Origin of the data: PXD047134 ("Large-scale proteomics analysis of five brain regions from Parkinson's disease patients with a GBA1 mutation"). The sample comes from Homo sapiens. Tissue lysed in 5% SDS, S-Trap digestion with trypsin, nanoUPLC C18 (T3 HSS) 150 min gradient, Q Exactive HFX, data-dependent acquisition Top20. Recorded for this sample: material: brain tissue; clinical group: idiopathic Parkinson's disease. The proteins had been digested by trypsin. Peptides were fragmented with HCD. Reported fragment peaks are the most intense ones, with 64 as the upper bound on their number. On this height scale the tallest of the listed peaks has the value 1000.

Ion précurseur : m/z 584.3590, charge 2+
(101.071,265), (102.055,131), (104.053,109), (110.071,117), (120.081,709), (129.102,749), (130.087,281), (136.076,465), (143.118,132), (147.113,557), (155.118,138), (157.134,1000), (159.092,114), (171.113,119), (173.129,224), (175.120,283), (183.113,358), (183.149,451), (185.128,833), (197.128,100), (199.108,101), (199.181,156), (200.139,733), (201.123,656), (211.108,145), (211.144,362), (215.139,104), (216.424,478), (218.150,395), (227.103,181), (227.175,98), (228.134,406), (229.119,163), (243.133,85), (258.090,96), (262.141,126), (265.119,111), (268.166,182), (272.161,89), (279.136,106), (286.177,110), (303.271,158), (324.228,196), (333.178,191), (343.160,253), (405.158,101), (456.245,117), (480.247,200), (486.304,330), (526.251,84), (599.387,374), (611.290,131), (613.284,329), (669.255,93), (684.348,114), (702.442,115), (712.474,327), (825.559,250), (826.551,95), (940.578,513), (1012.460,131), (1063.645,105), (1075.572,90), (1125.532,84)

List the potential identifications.
- NLDLILPTLR (confident)

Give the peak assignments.
y1 = 175.12; a2 = 200.14; b2-NH3 = 211.11; b2 = 228.13; int(ILP) = 324.23; b3 = 343.16; b4 = 456.25; y4 = 486.30; y5 = 599.39; y6 = 712.47; y7 = 825.56; y8 = 940.58

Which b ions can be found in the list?
b2, b3 and b4.

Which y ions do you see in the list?
y1, y4, y5, y6, y7 and y8.

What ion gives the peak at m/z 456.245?
The peak at m/z 456.245 comes from b4, that is, the first 4 residues (NLDL), charge 1+.